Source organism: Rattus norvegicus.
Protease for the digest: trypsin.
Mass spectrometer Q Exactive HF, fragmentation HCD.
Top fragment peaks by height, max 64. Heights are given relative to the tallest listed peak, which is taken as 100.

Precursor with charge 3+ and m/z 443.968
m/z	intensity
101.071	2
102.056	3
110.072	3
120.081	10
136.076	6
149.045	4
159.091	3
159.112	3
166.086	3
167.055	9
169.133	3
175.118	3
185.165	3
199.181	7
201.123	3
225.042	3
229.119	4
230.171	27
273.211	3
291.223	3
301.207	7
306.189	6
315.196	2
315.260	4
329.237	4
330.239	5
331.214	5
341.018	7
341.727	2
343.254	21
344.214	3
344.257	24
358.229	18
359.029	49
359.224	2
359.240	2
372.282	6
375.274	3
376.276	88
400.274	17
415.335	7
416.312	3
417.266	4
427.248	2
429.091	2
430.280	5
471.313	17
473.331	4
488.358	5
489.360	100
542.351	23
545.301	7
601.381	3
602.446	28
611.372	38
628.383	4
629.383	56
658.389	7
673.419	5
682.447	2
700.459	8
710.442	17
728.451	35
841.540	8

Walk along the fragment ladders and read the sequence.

The neutral mass of the precursor (m/z 443.968, 3+) is 1328.882 Da.

y ladder, starting at 19.018 for water plus a proton, read from the C-terminus:
y1 376.276: +357.258 = K(+229.16)
y2 489.360: +113.084 = L/I
y3 602.446: +113.086 = L/I
Step from the final y ion to the whole peptide (MH+): 727.44 = unidentified residues

b series from the N-terminal end, starting value H+ (1.007):
b1 358.229: +357.222 = Q with the terminal +229.16
b2 471.313: +113.084 = L/I
b3 542.351: +71.038 = A
b4 629.383: +87.032 = S
b5 728.451: +99.068 = V
b6 841.540: +113.089 = L/I
From the final b ion to the full peptide (MH+, water subtracted): 470.34 = a gap that could be K(+229.16) + L/I

So the match is [TMT6plex]-QLASVILK[TMT6plex], and its mass works out to 1328.880 Da. The mass differences alone cannot distinguish L from I.

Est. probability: 0.99
What each peak is: y1 (376.276); y2 (489.360); y3 (602.446); b1 (358.229); b2 (471.313); b3 (542.351); b4 (629.383); b5 (728.451); b6 (841.540); b4-H2O (611.372); b5-H2O (710.442); a5 (700.459); Q immonium (101.071); cleaved tag (230.171)